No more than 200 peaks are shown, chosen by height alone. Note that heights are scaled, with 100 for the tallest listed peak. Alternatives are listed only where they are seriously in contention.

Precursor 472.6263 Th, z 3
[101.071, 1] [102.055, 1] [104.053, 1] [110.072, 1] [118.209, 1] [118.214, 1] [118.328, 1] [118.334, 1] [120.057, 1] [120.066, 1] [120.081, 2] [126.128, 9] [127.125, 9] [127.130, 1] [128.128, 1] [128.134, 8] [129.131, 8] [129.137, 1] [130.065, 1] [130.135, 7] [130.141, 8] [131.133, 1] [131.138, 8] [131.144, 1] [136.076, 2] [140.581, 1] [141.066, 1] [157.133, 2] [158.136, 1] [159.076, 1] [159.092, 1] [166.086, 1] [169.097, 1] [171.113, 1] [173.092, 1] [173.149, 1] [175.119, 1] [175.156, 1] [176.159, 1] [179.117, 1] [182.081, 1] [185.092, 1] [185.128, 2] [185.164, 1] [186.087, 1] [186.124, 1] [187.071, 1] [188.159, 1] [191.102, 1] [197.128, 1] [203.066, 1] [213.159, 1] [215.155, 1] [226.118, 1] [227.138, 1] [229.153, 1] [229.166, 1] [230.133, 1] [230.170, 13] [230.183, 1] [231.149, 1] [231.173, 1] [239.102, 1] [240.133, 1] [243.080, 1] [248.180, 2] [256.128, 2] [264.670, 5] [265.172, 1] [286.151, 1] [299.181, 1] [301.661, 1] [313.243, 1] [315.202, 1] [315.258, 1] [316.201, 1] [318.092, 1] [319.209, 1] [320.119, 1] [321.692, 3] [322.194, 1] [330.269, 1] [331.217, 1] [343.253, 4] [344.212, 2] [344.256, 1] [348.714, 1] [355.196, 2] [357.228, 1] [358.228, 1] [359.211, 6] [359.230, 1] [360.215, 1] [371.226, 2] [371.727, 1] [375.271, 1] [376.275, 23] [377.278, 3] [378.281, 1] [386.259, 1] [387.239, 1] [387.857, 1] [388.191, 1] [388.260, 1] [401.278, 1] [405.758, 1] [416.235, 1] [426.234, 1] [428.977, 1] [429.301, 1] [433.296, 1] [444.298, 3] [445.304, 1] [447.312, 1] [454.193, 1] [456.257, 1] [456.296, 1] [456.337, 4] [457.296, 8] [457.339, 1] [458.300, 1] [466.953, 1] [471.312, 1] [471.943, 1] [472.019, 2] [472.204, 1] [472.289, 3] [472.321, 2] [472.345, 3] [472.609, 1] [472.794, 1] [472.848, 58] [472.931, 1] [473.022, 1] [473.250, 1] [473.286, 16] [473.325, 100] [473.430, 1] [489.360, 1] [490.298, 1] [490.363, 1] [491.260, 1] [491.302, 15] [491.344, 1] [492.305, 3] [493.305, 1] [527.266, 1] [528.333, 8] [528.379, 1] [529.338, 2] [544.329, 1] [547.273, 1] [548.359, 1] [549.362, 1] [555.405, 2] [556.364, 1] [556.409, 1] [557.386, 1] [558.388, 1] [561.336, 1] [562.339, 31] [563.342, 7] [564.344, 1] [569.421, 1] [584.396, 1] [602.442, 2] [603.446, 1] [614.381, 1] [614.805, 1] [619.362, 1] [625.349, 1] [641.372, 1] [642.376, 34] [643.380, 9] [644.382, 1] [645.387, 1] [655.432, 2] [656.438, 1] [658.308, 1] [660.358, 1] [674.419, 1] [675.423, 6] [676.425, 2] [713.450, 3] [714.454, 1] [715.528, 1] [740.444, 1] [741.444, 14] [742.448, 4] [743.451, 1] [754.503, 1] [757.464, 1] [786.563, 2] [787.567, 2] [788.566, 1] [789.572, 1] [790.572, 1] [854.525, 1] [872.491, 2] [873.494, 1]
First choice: (+229.16)-NLANVLADK(+229.16)
Match probability: 99%
Error: +1.5 ppm
Matched intensity: 46%
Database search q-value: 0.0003
From protein: ParB/Sulfiredoxin domain-containing protein (E8L03_15305, A0ABX6NI30)
Position in protein: 285-293
Organism: Oceanidesulfovibrio marinus
Stretches of unproven order: none
Explained peaks: 126.128 reporter, 127.125 reporter, 127.130 reporter, 128.128 reporter, 128.134 reporter, 129.131 reporter, 129.137 reporter, 130.135 reporter, 130.141 reporter, 131.133 reporter, 131.138 reporter, 131.144 reporter, 157.133 int(LA-CO), 158.136 int(LA-CO) isotope, 159.076 int(AD-CO), 185.128 int(LA), 185.164 int(VL-CO), 186.087 int(AN), 187.071 int(AD), 213.159 int(VL), 230.170 intact tag, 231.173 intact tag isotope, 344.212 b1, 376.275 y1, 377.278 y1 isotope, 378.281 y1 2nd isotope, 429.301 a2, 457.296 b2, 458.300 b2 isotope, 466.953 prec-NH3^3, 491.302 y2, 492.305 y2 isotope, 493.305 y2 2nd isotope, 528.333 b3, 529.338 b3 isotope, 544.329 y3-H2O, 562.339 y3, 563.342 y3 isotope, 564.344 y3 2nd isotope, 614.381 a4, 625.349 b4-NH3, 642.376 b4, 643.380 b4 isotope, 644.382 b4 2nd isotope, 645.387 b4 3rd isotope, 675.423 y4, 676.425 y4 isotope, 713.450 a5, 714.454 a5 isotope, 741.444 b5, 742.448 b5 isotope, 743.451 b5 2nd isotope, 757.464 y5-NH3, 854.525 b6

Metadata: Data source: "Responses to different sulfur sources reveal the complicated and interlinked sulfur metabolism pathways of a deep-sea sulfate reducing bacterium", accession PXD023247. Sample source (organism): Oceanidesulfovibrio marinus. The digestion used trypsin. Peptides were fragmented with HCD and the spectra were recorded on Q Exactive Plus.